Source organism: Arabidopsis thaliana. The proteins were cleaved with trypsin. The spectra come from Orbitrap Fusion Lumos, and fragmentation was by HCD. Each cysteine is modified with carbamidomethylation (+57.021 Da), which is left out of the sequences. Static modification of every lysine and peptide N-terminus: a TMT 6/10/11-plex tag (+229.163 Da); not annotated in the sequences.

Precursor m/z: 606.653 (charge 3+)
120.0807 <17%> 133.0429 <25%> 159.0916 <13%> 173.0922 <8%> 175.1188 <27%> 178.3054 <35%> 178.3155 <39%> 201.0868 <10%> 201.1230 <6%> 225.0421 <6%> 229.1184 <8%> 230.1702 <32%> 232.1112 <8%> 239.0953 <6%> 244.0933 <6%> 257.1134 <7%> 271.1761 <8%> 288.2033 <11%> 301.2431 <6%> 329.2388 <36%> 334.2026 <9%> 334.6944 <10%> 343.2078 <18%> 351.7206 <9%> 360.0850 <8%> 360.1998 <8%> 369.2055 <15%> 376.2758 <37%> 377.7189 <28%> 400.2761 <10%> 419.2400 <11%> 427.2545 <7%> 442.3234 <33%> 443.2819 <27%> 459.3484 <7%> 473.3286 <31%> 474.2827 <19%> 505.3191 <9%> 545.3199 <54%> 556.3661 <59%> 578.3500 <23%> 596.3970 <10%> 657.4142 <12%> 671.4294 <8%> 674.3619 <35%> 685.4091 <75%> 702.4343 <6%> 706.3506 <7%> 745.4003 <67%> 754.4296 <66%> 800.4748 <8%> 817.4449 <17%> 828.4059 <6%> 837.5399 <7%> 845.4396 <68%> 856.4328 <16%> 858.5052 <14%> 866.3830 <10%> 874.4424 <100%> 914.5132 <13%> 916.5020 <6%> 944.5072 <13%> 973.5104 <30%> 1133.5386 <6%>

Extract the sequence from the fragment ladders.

Charge 3+ and m/z 606.653 put the neutral mass of the precursor at 1816.937 Da.

In the y series, reading runs from the C-terminus and begins at water plus a proton (19.018):
y1 175.1188: +156.1010 = R
y2 288.2033: +113.0845 = L/I
y3 474.2827: +186.0794 = W
y4 545.3199: +71.0372 = A
y5 674.3619: +129.0420 = E
y6 745.4003: +71.0384 = A
y7 874.4424: +129.0421 = E
y8 973.5104: +99.0680 = V
y9 1133.5386: +160.0282 = C(+57.02)
What remains between the final y ion and the whole peptide (MH+)? 684.41 = unidentified residues

b ions, from the N-terminus, starting at a proton (1.007):
b1 329.2388: +328.2315 = V with the terminal +229.16
b2 442.3234: +113.0846 = L/I
b3 556.3661: +114.0427 = N
b4 685.4091: +129.0430 = E
b5 845.4396: +160.0305 = C(+57.02)
b6 944.5072: +99.0676 = V

The peptide comes out as VLNECVEAEAWLR, calculated mass 1816.934 Da. The ladders do not distinguish L from I.

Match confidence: high, 99%
Peak annotations: 133.0429 -> imm(C(cam)), 159.0916 -> imm(W), 173.0922 -> int EA-CO, 175.1188 -> y1, 201.0868 -> int EA, 201.1230 -> int VE-CO, 229.1184 -> int VE, 230.1702 -> cleaved tag, 244.0933 -> int NE, 271.1761 -> y2-NH3, 288.2033 -> y2, 301.2431 -> a1, 329.2388 -> b1, 442.3234 -> b2, 474.2827 -> y3, 545.3199 -> y4, 556.3661 -> b3, 657.4142 -> a4, 674.3619 -> y5, 685.4091 -> b4, 745.4003 -> y6, 817.4449 -> a5, 828.4059 -> b5-NH3, 845.4396 -> b5, 856.4328 -> y7-H2O, 874.4424 -> y7, 944.5072 -> b6, 973.5104 -> y8, 1133.5386 -> y9